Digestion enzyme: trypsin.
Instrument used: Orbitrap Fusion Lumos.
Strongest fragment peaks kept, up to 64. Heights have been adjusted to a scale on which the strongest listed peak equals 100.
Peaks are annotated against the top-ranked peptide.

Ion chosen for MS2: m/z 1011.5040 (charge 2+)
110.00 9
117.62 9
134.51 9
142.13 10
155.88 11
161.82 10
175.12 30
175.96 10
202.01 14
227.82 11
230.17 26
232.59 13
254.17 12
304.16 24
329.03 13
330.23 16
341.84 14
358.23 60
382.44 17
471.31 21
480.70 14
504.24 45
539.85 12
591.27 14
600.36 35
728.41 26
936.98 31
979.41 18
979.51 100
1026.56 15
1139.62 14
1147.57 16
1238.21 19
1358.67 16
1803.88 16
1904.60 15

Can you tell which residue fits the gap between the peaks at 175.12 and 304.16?
The gap comes to 129.04. The residue that fits is glutamate (E), residue mass 129.04.

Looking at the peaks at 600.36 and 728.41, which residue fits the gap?
Subtraction gives 128.05, which matches the residue mass of glutamine (Q) (128.06).

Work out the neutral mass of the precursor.
It is 2020.993 Da, since (m/z − 1.00728) × 2 gives that value.

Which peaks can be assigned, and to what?
y1 +R = 175.12 | y2 +E = 304.16 | y4 +AE = 504.24 | y10 = 1147.57 | b1 +[TMT6plex]-Q = 358.23 | b2 +I = 471.31 | b3 +E = 600.36 | b4 +Q = 728.41 | b8-CH4SO = 1139.62 | a1 = 330.23 | parent-CH4SO++ = 979.51 | intact tag = 230.17

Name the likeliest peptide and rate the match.
  [TMT6plex]-QIEQM[Oxidation]QSLISDAEER - 0.99

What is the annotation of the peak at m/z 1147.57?
m/z 1147.57 is assigned as y10, that is, the last 10 residues (QSLISDAEER), charge 1+.

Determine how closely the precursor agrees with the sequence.
With a calculated m/z of 1011.5042, the error comes to -0.2 ppm.

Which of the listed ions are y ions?
y1, y2, y4 and y10.

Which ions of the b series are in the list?
b1, b2, b3 and b4.